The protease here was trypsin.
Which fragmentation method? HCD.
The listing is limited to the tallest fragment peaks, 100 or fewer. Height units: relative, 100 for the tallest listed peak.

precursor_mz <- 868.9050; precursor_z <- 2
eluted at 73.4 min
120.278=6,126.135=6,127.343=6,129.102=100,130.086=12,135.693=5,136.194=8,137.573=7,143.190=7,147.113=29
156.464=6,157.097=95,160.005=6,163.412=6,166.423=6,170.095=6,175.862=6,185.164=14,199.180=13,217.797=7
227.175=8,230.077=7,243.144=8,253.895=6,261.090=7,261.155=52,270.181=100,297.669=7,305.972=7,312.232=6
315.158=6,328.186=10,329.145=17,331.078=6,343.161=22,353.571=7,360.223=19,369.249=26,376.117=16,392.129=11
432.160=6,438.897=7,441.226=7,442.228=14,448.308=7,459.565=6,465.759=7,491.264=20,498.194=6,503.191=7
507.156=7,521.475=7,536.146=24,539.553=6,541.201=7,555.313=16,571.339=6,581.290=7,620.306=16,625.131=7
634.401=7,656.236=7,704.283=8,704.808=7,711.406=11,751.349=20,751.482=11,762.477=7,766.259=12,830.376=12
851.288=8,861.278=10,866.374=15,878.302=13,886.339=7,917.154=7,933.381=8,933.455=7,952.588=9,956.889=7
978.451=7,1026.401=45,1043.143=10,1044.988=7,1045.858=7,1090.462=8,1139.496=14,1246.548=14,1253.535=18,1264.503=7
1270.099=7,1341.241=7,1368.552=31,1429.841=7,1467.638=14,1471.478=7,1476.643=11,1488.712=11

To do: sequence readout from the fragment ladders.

In neutral form, the 2+ precursor at m/z 868.9050 has a mass of 1735.795 Da.

y-ion ladder, read starting at the C-terminus, from H2O plus a proton (19.018):
y1 147.113: +128.095 = K
y2 261.155: +114.042 = N
y3 360.223: +99.068 = V
y4 491.264: +131.041 = M
y5 620.306: +129.042 = E
y6 751.349: +131.043 = M
y7 866.374: +115.025 = D
y8 1026.401: +160.027 = C(+57.02)
y9 1139.496: +113.095 = L/I
y10 1253.535: +114.039 = N
y11 1368.552: +115.017 = D
y12 1467.638: +99.086 = V
Whole peptide (MH+) minus the last y ion: 269.16 = a gap of unknown composition

The b ladder begins at 1.007 (a proton) and is read from the N-terminus:
b 157.097: +156.090 = a gap, perhaps R, or G + V
b 270.181: +113.084 = L/I
b 369.249: +99.068 = V
b 711.406: +342.157 = a gap of unknown composition
b 1246.548: +535.142 = a gap of unknown composition
b 1476.643: +230.095 = a gap, perhaps E + T, or M + V
(MH+ - H2O) less the final b ion: 242.15 = a gap, perhaps K + N

The steps fix [156.090]LVDNLC[Carbamidomethyl]DMEMVNK, where a mass stands for residues that they leave open. Mass does not tell L from I, so L stands for either.

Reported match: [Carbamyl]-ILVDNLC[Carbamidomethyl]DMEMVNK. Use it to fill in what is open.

- [Carbamyl]-I: calculated 156.090, observed 156.090
Its calculated mass is 1735.794 Da, and the precursor gives 1735.795.

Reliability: high
Marked peaks: 129.102 (a1) | 130.086 (y1-NH3) | 147.113 (y1) | 157.097 (b1) | 230.077 (int DN) | 243.144 (y2-H2O) | 261.090 (int ME) | 261.155 (y2) | 270.181 (b2) | 328.186 (int LVD) | 329.145 (int VDN) | 343.161 (int DNL) | 360.223 (y3) | 369.249 (b3) | 376.117 (int DME) | 392.129 (int MEM) | 442.228 (int LVDN) | 491.264 (y4) | 503.191 (int DNLC[Carbamidomethyl]) | 507.156 (int DMEM) | 536.146 (int C[Carbamidomethyl]DME) | 581.290 (b5-NH3) | 620.306 (y5) | 711.406 (b6) | 751.349 (y6) | 866.374 (y7) | 1026.401 (y8) | 1139.496 (y9) | 1246.548 (b10) | 1253.535 (y10) | 1368.552 (y11) | 1467.638 (y12) | 1476.643 (b12)